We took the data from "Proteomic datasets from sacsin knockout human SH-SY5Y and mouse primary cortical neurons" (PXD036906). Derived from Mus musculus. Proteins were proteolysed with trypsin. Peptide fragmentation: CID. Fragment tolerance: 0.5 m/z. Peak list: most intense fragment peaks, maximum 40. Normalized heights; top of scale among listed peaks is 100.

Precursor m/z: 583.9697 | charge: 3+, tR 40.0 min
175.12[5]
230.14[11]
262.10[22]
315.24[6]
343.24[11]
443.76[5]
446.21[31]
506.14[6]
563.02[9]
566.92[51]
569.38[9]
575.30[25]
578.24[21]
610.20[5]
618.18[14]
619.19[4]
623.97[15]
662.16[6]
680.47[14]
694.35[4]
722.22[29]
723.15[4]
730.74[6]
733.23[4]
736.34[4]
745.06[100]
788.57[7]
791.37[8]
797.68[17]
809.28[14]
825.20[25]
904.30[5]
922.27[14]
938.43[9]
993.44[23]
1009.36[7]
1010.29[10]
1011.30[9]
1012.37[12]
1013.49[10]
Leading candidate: (+229.16)-RLQMQMDNLESR (confidence 0.99)
Error: +0.5 ppm | Intensity explained: 44% | Bonds covered: 7 of 11 | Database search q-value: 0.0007 | Order not fixed by the main ion series: R1-Q5
Ion assignments: 745.06 (b10^2); 566.92 (b7^2); 262.10 (y2); 578.24 (precursor-H2O^3); 623.97 (b8^2); 618.18 (y5); 680.47 (b9^2); 788.57 (b11^2); 175.12 (y1); 443.76 (b5^2); 619.19 (y5 iso1); 733.23 (y6)